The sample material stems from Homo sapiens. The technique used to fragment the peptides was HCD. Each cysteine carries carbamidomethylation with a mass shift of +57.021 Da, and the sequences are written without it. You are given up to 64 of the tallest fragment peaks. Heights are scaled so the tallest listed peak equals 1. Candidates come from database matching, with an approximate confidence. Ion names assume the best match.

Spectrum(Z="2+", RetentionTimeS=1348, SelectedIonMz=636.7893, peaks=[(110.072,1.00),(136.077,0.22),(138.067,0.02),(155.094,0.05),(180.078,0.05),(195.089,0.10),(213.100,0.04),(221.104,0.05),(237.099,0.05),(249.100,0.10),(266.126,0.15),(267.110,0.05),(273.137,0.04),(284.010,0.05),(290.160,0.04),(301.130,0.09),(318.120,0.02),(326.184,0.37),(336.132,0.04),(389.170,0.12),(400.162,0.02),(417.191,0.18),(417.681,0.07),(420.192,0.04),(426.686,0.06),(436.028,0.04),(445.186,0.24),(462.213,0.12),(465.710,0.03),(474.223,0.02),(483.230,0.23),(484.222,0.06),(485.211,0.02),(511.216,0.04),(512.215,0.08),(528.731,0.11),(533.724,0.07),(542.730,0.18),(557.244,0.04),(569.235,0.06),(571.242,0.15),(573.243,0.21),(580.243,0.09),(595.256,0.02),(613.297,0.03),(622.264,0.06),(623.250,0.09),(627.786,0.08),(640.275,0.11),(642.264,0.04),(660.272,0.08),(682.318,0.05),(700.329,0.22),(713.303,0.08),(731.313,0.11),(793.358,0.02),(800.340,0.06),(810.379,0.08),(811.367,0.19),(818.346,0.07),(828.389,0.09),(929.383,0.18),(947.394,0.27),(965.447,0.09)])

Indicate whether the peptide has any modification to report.
Modifications to report: none.

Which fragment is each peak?
y3+ 326.184; y6+ 613.297; y7+ 700.329; y8+ 828.389; y9+ 965.447; y9++ 483.230; b4+ 445.186; b5+ 573.243; b6+ 660.272; b7+ 731.313; b8+ 818.346; b9+ 947.394; b10++ 542.730; b11++ 571.242; y7-H2O+ 682.318; y8-H2O+ 810.379; y8-NH3+ 811.367; y9-H2O++ 474.223; b6-H2O+ 642.264; b7-H2O+ 713.303; b8-H2O+ 800.340; b9-H2O+ 929.383; b10-H2O++ 533.724; a4+ 417.191; precursor-H2O++ 627.786; int HG 195.089; int EH-H2O 249.100; int HQ 266.126; int EH 267.110; int YH-CO 273.137; int YH 301.130; imm(H) 110.072; imm(Y) 136.077

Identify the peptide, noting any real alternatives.
SGYHQSASEHGL - 0.99

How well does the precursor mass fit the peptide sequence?
We calculate m/z 636.7838, so the error is +8.6 ppm.

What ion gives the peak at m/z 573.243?
At m/z 573.243 the ion is b5+, which denotes the first 5 residues (SGYHQ), charge 1+.

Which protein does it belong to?
S-formylglutathione hydrolase (ESD, P10768), residues 65 to 76.